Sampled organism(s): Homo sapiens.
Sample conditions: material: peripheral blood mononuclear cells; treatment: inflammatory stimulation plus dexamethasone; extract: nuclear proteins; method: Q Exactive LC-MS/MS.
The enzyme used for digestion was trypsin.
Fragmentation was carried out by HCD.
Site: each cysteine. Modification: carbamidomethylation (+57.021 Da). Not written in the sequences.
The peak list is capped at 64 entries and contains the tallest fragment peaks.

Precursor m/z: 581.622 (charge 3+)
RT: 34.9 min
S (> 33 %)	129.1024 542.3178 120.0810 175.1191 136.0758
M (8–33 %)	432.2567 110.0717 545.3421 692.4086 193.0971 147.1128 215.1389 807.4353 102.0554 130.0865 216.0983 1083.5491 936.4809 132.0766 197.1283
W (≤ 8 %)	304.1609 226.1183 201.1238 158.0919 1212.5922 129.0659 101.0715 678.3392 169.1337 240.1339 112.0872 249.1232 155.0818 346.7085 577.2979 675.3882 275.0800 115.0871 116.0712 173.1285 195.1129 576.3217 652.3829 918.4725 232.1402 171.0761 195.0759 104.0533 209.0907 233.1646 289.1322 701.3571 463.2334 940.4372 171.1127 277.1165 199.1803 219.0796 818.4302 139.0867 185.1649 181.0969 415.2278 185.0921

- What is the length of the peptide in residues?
  Residue count: 13.

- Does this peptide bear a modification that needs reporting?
  No, none.

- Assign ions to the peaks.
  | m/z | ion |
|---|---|
| 175.1191 | y1+ +R |
| 304.1609 | y2+ +E |
| 432.2567 | y3+ +K |
| 545.3421 | y4+ +L |
| 692.4086 | y5+ +F |
| 346.7085 | y5++ |
| 807.4353 | y6+ +D |
| 936.4809 | y7+ +E |
| 1083.5491 | y8+ +F |
| 1212.5922 | y9+ +E |
| 158.0919 | y1-NH3+ |
| 415.2278 | y3-NH3+ |
| 675.3882 | y5-NH3+ |
| 918.4725 | y7-H2O+ |
| 226.1183 | b2-NH3+ |
| 102.0554 | imm(E) |
| 112.0872 | imm(R-NH3) |
| 120.0810 | imm(F) |

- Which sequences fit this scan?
  KNCKEFEDFLKER (99%)

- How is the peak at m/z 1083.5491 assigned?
  m/z: 1083.5491 | Ion: y8+ | Description: the last 8 residues (FEDFLKER), charge 1+

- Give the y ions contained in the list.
  y1, y2, y3, y4, y5, y6, y7, y8 and y9.

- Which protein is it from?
  Proline-serine-threonine phosphatase-interacting protein 2 (PSTPIP2, Q9H939), residues 33 to 45.